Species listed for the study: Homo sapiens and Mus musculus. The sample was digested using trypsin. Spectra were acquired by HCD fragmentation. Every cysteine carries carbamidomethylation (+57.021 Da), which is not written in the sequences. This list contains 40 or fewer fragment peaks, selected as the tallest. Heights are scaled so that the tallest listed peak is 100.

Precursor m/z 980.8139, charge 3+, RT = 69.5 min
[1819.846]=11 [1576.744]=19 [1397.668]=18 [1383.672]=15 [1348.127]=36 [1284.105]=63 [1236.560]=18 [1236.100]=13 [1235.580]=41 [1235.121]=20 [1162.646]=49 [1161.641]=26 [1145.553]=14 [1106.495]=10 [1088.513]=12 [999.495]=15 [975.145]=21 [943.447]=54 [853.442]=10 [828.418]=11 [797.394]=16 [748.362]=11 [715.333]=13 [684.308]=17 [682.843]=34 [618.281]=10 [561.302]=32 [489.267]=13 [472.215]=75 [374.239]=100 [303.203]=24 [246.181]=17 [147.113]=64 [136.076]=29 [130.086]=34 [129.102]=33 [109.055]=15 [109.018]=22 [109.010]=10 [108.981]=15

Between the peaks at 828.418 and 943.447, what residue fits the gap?
A difference of 115.029 is observed; it matches aspartate (D), residue mass 115.027.

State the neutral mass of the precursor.
First m/z − 1.00728, then × 3: 2939.420 Da.

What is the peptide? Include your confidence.
#1 RAEDGSVIDYELIDQDARELYDAGVK, probability 0.99

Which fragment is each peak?
y4	374.239
b4	472.215
y1	147.113
b22²⁺	1284.105
b9	943.447
b24²⁺	1348.127
y12²⁺	682.843
y1-NH3	130.086
y1-H2O	129.102
y10²⁺	561.302
imm Y	136.076
y3	303.203
prec-NH3³⁺	975.145
y22²⁺	1235.121
b14	1576.744
b25²⁺	1397.668
y2	246.181
y17²⁺	999.495
y5	489.267
b7	715.333
b19²⁺	1088.513
b8	828.418
b16	1819.846
b11²⁺	618.281
y15²⁺	853.442

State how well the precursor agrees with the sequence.
The deviation from the calculated m/z of 980.8122 is +1.7 ppm.

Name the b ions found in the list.
b4, b7, b8, b9, b11, b14, b16, b19, b22, b24 and b25.